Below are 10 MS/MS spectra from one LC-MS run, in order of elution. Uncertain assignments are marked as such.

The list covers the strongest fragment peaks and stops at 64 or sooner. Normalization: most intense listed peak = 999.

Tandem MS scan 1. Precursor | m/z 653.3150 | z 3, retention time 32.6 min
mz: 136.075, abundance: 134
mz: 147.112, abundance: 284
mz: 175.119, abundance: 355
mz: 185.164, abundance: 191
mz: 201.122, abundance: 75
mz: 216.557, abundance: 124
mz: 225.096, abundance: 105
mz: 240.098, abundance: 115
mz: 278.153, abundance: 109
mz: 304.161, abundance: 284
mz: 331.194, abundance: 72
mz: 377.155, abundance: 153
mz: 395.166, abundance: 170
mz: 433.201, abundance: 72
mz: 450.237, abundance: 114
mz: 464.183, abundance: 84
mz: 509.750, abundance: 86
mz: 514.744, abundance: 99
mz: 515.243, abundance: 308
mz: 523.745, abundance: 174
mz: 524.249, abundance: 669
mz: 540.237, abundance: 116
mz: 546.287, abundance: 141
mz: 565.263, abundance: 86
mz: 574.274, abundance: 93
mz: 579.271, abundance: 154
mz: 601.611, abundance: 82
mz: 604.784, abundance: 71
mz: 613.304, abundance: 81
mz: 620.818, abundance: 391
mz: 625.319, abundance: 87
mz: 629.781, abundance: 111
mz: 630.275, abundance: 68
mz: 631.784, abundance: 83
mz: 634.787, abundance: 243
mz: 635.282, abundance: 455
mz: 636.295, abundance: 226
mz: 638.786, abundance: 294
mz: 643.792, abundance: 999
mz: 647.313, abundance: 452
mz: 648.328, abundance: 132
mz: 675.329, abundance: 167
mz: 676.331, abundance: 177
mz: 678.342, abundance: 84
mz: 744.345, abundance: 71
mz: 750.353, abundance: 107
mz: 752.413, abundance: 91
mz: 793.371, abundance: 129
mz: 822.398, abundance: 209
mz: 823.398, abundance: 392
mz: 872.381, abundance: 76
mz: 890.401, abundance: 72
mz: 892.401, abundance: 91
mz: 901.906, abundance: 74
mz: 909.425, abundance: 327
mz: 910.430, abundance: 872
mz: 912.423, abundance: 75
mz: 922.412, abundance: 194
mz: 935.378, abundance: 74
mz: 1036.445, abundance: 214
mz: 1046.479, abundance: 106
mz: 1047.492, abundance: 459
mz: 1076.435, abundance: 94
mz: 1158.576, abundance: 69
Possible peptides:
- [Acetyl]-LHERGDASKEDIDTAMK (prob. 0.80)
Peak labels: 147.112 is y1; 278.153 is y2; 450.237 is y4; 509.750 is b9-H2O²⁺; 565.263 is y5; 574.274 is b10-H2O²⁺; 601.611 is y16³⁺; 604.784 is y11²⁺; 631.784 is b11-H2O²⁺; 647.313 is p-H2O³⁺; 678.342 is y6; 750.353 is b6; 793.371 is y7; 890.401 is b8-H2O; 901.906 is y16²⁺; 922.412 is y8

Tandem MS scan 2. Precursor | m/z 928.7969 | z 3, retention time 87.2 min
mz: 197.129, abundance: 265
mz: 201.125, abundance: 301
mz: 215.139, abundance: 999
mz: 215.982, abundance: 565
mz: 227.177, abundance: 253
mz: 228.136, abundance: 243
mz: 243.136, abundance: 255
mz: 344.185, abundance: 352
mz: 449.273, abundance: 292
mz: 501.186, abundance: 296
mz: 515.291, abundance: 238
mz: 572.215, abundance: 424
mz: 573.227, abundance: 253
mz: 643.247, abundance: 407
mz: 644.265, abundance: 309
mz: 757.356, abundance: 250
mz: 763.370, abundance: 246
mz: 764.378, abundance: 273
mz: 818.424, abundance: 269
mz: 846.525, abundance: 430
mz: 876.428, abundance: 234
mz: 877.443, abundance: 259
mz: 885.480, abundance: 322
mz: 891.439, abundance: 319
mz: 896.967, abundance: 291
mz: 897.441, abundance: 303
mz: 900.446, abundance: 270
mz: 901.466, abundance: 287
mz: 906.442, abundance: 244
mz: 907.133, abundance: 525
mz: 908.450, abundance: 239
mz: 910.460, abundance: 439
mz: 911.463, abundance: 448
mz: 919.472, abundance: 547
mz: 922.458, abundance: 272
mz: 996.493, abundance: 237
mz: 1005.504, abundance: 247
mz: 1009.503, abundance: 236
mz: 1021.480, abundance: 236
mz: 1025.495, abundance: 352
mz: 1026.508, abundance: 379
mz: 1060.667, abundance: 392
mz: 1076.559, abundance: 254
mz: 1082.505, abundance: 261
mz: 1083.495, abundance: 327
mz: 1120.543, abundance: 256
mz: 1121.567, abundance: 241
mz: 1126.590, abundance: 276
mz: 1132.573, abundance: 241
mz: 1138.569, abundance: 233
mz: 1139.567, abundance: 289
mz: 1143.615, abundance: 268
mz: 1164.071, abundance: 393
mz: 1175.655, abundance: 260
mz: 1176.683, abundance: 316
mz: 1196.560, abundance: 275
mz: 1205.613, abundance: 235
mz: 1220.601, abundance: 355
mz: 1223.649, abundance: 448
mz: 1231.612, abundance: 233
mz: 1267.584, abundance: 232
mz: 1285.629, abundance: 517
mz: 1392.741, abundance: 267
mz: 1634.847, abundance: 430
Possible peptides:
- TIELSDDDFLGEC[Carbamidomethyl]EVTLGQIVSSKK selected as M+1 (prob. 0.90)
Molecular formula: C119H195N29O45S | Matched intensity: 19% | Species: Mus musculus
Peak labels: 197.129 is b2-H2O; 215.139 is b2; 344.185 is b3; 449.273 is y4; 922.458 is p-H2O³⁺; 1005.504 is y18²⁺; 1120.543 is y20²⁺; 1164.071 is y21²⁺; 1220.601 is y22²⁺; 1634.847 is y15

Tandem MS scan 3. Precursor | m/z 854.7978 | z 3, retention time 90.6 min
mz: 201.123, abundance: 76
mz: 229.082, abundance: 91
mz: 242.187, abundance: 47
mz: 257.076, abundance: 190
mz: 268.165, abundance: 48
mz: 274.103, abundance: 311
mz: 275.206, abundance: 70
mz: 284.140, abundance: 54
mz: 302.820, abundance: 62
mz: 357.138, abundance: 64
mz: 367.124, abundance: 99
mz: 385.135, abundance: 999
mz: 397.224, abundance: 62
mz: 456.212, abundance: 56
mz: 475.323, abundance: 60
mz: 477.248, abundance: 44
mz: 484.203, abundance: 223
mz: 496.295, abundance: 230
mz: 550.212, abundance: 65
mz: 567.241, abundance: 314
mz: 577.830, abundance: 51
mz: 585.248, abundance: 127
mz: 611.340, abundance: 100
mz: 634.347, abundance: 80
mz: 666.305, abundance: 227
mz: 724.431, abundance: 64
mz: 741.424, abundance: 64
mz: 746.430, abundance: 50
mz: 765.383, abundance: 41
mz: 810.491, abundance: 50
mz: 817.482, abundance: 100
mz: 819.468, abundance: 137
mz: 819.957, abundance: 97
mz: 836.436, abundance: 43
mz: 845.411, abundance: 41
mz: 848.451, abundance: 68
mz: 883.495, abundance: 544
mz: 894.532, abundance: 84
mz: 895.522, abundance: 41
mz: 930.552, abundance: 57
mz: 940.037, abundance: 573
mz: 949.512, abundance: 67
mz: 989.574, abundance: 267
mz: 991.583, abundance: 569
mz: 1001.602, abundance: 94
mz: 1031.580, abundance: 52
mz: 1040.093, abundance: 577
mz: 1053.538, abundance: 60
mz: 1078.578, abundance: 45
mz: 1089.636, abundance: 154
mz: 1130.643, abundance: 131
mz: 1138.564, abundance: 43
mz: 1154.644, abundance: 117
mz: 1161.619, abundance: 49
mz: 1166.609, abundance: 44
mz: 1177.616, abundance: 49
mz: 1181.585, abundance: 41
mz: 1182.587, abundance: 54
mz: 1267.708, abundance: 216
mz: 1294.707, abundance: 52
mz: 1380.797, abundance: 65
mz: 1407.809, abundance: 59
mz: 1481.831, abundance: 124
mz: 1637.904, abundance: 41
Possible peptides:
- [Delta:H(2)C(2)]-DDQVTVIGAGVTLHEALAAAESLKK (prob. 0.85)
Precursor mass error: +0.6 ppm | Matched intensity: 69% | Species: Mus musculus
Peak labels: 201.123 is internal-VT; 229.082 is a2; 242.187 is internal-LK; 257.076 is b2; 275.206 is y2; 357.138 is a3; 367.124 is b3-H2O; 385.135 is b3; 456.212 is a4; 475.323 is y4; 484.203 is b4; 567.241 is b5-H2O; 585.248 is b5; 634.347 is y12²⁺; 666.305 is b6-H2O; 741.424 is y14²⁺; 746.430 is y7; 817.482 is y8; 819.468 is y16²⁺; 883.495 is y18²⁺; 930.552 is y9; 940.037 is y19²⁺; 989.574 is y20²⁺; 1001.602 is y10; 1031.580 is y21-NH3²⁺; 1040.093 is y21²⁺; 1089.636 is y22²⁺; 1130.643 is y11; 1182.587 is b12; 1267.708 is y12; 1380.797 is y13; 1481.831 is y14; 1637.904 is y16

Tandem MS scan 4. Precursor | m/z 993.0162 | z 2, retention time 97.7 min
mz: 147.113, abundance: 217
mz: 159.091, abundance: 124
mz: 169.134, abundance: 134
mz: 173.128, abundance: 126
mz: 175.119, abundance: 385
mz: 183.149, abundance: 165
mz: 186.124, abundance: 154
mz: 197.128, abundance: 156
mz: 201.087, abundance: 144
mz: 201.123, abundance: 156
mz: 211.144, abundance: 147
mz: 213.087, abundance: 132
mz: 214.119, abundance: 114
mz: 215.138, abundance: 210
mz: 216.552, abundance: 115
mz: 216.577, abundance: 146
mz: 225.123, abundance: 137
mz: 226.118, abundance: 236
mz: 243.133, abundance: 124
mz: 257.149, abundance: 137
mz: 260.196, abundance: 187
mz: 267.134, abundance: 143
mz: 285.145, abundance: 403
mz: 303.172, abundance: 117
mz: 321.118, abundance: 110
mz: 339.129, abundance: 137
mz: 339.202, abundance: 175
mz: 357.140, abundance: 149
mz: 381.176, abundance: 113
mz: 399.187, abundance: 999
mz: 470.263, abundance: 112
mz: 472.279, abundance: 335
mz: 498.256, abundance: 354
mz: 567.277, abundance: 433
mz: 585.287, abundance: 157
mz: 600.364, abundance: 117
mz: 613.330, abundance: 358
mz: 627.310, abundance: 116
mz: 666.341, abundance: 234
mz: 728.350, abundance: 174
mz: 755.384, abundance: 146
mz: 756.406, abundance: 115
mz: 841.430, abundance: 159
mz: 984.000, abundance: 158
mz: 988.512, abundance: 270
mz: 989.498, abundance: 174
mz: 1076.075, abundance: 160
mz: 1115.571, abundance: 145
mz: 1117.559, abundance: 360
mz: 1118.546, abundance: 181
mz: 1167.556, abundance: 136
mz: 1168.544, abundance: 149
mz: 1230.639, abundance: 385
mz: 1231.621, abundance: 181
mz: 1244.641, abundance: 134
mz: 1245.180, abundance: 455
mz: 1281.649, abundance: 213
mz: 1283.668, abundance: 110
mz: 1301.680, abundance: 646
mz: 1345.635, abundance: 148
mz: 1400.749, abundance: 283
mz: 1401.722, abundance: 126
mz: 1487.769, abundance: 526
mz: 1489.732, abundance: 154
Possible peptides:
- [Acetyl]-LENVSVALEFLDHESIK (prob. 0.85)
Molecular formula: C89H141N21O30 | Precursor mass error: +1.3 ppm | Matched intensity: 59% | Species: Mus musculus
Peak labels: 147.113 is y1; 173.128 is internal-SI-CO; 186.124 is internal-NV-CO; 201.123 is internal-SI; 214.119 is internal-NV; 215.138 is internal-LE-CO; 225.123 is internal-LE-H2O; 243.133 is internal-LE; 257.149 is a2; 260.196 is y2; 267.134 is b2-H2O; 285.145 is b2; 381.176 is b3-H2O; 399.187 is b3; 470.263 is a4; 498.256 is b4; 567.277 is b5-H2O; 585.287 is b5; 613.330 is y5; 666.341 is b6-H2O; 728.350 is y6; 755.384 is b7; 841.430 is y7; 984.000 is p-H2O²⁺; 988.512 is y8; 1117.559 is y9; 1230.639 is y10; 1283.668 is y11-H2O; 1301.680 is y11; 1400.749 is y12; 1487.769 is y13

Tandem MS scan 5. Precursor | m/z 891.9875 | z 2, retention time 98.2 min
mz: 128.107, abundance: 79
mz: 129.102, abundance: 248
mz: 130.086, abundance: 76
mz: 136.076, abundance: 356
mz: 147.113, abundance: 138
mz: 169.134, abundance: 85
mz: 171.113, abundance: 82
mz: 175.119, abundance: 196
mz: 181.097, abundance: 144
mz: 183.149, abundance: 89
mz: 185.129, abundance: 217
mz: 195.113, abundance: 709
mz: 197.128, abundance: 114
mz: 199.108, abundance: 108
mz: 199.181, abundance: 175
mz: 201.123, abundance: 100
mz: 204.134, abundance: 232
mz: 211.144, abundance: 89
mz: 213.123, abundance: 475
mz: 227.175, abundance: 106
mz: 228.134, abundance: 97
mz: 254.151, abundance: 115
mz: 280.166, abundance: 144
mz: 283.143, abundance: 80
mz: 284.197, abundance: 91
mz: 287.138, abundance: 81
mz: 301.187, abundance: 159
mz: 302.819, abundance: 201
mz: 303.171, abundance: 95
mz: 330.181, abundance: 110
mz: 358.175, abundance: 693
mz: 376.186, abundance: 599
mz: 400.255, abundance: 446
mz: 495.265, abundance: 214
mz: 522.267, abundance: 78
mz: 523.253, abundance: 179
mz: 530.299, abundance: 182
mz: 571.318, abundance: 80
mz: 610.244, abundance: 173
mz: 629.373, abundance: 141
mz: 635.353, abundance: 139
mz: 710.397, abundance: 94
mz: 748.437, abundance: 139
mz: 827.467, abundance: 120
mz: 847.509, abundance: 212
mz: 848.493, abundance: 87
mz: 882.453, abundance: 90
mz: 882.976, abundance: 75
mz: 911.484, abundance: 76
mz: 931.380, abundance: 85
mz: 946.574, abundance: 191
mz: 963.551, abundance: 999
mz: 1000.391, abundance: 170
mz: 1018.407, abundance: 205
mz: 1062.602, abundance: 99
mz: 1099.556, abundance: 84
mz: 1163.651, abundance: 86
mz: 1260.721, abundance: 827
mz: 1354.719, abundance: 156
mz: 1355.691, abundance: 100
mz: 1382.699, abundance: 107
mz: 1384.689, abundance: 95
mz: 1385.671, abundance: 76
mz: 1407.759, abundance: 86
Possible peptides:
- [Delta:H(2)C(2)]-VSYFPTVPGVYIVSTK (prob. 0.90)
Precursor mass error: +0.0 ppm | Matched intensity: 57% | Species: Mus musculus
Peak labels: 129.102 is y1-H2O; 130.086 is y1-NH3; 136.076 is immonium Y; 147.113 is y1; 169.134 is internal-VP-CO; 171.113 is internal-PT-CO; 181.097 is internal-PT-H2O; 185.129 is a2; 195.113 is b2-H2O; 197.128 is internal-VP; 199.108 is internal-PT; 201.123 is internal-TV; 213.123 is b2; 254.151 is internal-VPG; 358.175 is b3-H2O; 376.186 is b3; 523.253 is b4; 530.299 is internal-PGVYI; 710.397 is y6; 848.493 is y8-H2O; 882.976 is p-H2O²⁺; 963.551 is y9; 1062.602 is y10; 1163.651 is y11; 1260.721 is y12

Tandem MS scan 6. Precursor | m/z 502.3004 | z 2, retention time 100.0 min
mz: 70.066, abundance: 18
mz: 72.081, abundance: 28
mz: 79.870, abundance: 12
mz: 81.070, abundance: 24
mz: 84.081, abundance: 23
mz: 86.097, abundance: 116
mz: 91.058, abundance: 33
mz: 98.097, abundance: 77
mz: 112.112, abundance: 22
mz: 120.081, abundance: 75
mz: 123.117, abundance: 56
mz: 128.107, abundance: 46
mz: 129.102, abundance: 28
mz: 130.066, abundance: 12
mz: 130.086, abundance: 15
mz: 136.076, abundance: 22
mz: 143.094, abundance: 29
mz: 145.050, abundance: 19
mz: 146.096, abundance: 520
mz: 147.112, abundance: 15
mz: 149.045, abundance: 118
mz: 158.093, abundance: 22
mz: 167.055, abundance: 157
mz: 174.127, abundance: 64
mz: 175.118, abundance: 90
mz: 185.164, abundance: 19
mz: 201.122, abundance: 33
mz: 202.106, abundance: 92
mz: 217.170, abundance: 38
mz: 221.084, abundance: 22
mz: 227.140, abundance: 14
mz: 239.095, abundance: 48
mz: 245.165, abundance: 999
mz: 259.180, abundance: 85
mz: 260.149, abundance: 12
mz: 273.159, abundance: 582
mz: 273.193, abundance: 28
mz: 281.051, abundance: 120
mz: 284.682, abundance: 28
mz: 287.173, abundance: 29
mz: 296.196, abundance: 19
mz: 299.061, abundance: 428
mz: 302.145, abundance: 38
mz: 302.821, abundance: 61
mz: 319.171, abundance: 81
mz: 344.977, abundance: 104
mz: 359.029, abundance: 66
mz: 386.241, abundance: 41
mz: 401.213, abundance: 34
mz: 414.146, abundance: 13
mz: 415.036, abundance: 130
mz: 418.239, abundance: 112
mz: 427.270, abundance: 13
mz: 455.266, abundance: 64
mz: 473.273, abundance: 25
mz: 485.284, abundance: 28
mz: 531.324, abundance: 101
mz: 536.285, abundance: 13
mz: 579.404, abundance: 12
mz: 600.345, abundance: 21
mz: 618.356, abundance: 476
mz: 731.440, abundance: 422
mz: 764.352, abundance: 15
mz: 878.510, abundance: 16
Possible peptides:
- [Delta:H(2)C(2)]-VFISLVGSR (prob. 0.85)
Precursor mass error: +0.0 ppm | Matched intensity: 56% | Species: Mus musculus
Peak labels: 72.081 is immonium V; 86.097 is immonium L/I; 98.097 is a1; 120.081 is immonium F; 158.093 is y1-NH3; 175.118 is y1; 201.122 is internal-IS; 245.165 is a2; 273.159 is b2; 302.145 is y3-NH3; 319.171 is y3; 386.241 is b3; 401.213 is y4-NH3; 418.239 is y4; 455.266 is b4-H2O; 473.273 is b4; 531.324 is y5; 600.345 is y6-H2O; 618.356 is y6; 731.440 is y7; 878.510 is y8

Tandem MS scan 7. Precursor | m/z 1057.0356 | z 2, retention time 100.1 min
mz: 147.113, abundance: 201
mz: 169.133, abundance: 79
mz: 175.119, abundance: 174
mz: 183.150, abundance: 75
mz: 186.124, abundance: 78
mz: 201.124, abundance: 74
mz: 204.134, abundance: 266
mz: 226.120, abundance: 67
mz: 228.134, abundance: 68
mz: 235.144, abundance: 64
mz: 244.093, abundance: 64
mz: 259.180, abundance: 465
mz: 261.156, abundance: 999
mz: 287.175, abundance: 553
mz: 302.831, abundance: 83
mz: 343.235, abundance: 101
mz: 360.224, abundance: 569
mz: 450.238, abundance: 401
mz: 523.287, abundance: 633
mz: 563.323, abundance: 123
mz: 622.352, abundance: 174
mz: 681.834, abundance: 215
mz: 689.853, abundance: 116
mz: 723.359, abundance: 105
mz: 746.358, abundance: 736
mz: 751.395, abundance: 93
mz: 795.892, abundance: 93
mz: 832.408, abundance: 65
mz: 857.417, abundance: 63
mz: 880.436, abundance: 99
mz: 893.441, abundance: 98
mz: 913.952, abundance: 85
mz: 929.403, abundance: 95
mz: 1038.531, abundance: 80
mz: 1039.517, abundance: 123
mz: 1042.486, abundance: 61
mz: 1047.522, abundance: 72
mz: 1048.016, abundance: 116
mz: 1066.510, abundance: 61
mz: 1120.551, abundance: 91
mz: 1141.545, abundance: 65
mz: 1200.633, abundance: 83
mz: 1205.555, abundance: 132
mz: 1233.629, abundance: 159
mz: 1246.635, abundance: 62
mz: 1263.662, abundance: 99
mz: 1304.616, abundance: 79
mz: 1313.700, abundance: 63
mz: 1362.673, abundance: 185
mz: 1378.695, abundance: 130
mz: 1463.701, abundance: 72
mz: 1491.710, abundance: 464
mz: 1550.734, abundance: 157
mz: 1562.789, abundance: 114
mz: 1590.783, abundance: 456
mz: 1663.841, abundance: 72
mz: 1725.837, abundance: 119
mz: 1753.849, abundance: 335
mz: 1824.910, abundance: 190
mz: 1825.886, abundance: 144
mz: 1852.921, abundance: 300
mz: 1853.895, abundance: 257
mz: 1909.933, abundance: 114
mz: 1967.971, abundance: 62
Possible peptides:
- [Delta:H(2)C(2)]-FLYLGDDRNIEEVYVGGK (prob. 0.70)
Peak labels: 147.113 is y1; 186.124 is y2-H2O; 204.134 is y2; 228.134 is internal-NI; 259.180 is a2; 261.156 is y3; 287.175 is b2; 360.224 is y4; 450.238 is b3; 523.287 is y5; 563.323 is b4; 622.352 is y6; 681.834 is b11²⁺; 689.853 is y12²⁺; 746.358 is b12²⁺; 751.395 is y7; 795.892 is b13²⁺; 832.408 is y15²⁺; 880.436 is y8; 913.952 is y16²⁺; 1048.016 is p-H2O²⁺; 1120.551 is b9; 1233.629 is b10; 1246.635 is y11-NH3; 1263.662 is y11; 1362.673 is b11; 1378.695 is y12; 1491.710 is b12; 1550.734 is y14; 1562.789 is a13; 1590.783 is b13; 1663.841 is y15; 1725.837 is a14; 1753.849 is b14; 1824.910 is a15; 1852.921 is b15; 1909.933 is b16

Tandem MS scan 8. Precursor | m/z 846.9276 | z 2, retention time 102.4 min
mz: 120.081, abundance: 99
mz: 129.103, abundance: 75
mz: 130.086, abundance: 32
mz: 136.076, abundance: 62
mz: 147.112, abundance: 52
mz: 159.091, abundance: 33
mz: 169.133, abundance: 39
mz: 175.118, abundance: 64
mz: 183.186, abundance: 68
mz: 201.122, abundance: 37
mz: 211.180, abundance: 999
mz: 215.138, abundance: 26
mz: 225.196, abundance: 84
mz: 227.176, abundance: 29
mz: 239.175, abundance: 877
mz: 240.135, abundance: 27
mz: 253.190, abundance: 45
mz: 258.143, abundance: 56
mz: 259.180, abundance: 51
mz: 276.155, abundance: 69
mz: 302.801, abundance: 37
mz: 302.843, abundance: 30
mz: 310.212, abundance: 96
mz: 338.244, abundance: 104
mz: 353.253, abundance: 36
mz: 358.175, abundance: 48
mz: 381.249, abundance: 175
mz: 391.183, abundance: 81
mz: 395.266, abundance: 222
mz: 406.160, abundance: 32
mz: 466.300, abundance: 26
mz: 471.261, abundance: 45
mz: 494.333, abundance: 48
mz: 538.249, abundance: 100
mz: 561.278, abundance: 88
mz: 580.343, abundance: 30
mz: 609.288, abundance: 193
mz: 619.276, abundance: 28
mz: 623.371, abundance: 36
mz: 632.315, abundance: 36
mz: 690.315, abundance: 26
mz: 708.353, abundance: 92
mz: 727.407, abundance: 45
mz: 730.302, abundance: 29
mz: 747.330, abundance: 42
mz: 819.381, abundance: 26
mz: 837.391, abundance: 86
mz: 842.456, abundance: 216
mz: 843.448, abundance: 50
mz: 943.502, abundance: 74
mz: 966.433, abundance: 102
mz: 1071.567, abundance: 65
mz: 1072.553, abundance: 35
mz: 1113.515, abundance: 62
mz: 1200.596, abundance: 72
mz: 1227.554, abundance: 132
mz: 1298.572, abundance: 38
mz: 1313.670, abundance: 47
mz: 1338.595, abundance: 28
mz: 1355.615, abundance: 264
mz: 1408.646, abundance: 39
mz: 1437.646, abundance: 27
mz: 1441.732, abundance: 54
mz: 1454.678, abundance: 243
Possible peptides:
- [Delta:H(2)C(2)]-VLVGANFEEVAFDEK (prob. 0.85)
Precursor mass error: -0.0 ppm | Matched intensity: 68% | Species: Mus musculus
Peak labels: 120.081 is immonium F; 129.103 is y1-H2O; 130.086 is y1-NH3; 147.112 is y1; 211.180 is a2; 239.175 is b2; 258.143 is y2-H2O; 276.155 is y2; 338.244 is b3; 391.183 is y3; 395.266 is b4; 406.160 is internal-FEE; 466.300 is b5; 538.249 is y4; 580.343 is b6; 609.288 is y5; 708.353 is y6; 727.407 is b7; 819.381 is y7-H2O; 837.391 is y7; 966.433 is y8; 1113.515 is y9; 1227.554 is y10; 1298.572 is y11; 1338.595 is y12-NH3; 1355.615 is y12; 1437.646 is y13-NH3; 1454.678 is y13

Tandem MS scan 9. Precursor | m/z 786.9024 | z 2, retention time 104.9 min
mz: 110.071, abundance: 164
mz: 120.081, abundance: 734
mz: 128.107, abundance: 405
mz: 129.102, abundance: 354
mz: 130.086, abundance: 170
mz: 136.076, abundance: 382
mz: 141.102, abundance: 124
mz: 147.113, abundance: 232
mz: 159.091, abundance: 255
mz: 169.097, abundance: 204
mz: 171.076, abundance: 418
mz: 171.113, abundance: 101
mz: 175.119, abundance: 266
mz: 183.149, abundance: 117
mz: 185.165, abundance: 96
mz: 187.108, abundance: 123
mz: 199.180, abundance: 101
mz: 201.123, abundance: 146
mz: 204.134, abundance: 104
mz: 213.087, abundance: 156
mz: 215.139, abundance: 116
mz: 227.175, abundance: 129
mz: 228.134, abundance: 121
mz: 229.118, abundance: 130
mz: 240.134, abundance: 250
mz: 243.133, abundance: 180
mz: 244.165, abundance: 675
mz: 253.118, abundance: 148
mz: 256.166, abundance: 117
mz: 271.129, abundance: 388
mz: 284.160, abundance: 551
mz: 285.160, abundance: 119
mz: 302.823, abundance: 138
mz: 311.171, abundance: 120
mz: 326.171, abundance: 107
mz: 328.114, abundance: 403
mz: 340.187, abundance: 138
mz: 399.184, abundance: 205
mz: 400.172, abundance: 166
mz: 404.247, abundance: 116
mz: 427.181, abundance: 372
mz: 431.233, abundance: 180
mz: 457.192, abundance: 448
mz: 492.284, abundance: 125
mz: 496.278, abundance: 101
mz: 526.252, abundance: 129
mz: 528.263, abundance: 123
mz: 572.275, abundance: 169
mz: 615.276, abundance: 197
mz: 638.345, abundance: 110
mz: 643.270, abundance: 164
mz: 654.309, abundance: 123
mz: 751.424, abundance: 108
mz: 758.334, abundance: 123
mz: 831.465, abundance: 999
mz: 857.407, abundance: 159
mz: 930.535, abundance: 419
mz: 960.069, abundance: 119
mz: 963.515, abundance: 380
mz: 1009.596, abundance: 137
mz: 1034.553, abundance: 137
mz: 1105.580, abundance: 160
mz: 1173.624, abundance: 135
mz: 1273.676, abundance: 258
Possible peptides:
- [Acetyl]-LDEGWVPLETMIK (prob. 0.85)
Molecular formula: C72H113N15O22S | Precursor mass error: -0.2 ppm | Matched intensity: 35% | Species: Mus musculus
Peak labels: 128.107 is a1; 129.102 is y1-H2O; 130.086 is y1-NH3; 147.113 is y1; 159.091 is immonium W; 243.133 is a2; 253.118 is b2-H2O; 271.129 is b2; 340.187 is internal-PLE; 400.172 is b3; 457.192 is b4; 492.284 is y4; 572.275 is internal-PLETM; 615.276 is a5; 643.270 is b5; 831.465 is y7; 930.535 is y8; 1173.624 is y10

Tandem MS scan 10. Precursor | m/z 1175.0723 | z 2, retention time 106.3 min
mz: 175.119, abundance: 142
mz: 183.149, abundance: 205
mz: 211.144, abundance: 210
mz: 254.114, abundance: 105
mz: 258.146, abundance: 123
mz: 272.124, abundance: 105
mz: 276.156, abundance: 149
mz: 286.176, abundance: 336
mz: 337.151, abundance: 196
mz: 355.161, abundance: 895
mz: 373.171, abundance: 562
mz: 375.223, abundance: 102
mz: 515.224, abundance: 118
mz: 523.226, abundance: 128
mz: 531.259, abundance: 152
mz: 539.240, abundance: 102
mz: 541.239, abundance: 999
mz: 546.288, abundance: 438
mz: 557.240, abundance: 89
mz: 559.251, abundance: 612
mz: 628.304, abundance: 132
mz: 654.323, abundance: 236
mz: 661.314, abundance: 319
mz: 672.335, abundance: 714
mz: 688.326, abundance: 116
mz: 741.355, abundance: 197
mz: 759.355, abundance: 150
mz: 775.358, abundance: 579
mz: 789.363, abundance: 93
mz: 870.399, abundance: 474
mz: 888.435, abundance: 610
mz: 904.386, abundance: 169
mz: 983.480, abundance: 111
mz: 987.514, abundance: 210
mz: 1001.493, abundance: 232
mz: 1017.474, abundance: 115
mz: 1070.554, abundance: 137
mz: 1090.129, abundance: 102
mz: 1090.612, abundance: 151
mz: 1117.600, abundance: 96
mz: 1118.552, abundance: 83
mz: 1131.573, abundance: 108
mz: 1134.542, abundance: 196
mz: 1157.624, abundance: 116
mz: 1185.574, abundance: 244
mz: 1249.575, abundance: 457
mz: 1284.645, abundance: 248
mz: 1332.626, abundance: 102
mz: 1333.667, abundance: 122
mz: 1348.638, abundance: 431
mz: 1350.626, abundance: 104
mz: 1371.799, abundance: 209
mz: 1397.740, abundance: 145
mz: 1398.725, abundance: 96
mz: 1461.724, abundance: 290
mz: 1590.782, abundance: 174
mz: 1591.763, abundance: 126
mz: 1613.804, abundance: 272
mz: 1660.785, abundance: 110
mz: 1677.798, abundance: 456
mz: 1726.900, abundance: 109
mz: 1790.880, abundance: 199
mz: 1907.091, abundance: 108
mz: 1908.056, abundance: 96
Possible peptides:
- [Delta:H(2)C(2)]-SGTTWLSEIVDM[Oxidation]VLNDGNVEK (prob. 0.85)
Precursor mass error: +4.0 ppm | Matched intensity: 72% | Species: Mus musculus
Peak labels: 254.114 is b3-H2O; 258.146 is y2-H2O; 272.124 is b3; 276.156 is y2; 355.161 is b4-H2O; 373.171 is b4; 375.223 is y3; 531.259 is a5; 541.239 is b5-H2O; 546.288 is y5; 559.251 is b5; 654.323 is b6-H2O; 661.314 is y6; 672.335 is b6; 741.355 is b7-H2O; 775.358 is y7; 870.399 is b8-H2O; 888.435 is y8; 983.480 is b9-H2O; 987.514 is y9; 1001.493 is b9; 1070.554 is y10-CH4SO; 1118.552 is y20²⁺; 1134.542 is y10; 1185.574 is y11-CH4SO; 1249.575 is y11; 1284.645 is y12-CH4SO; 1348.638 is y12; 1461.724 is y13; 1613.804 is y15-CH4SO; 1660.785 is y15-NH3; 1677.798 is y15; 1790.880 is y16

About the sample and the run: The sample was obtained from Mus musculus. Sample conditions: strain: C57BL/6; material: jejunum enterocytes. Proteins were digested with trypsin. The fragmentation method was HCD.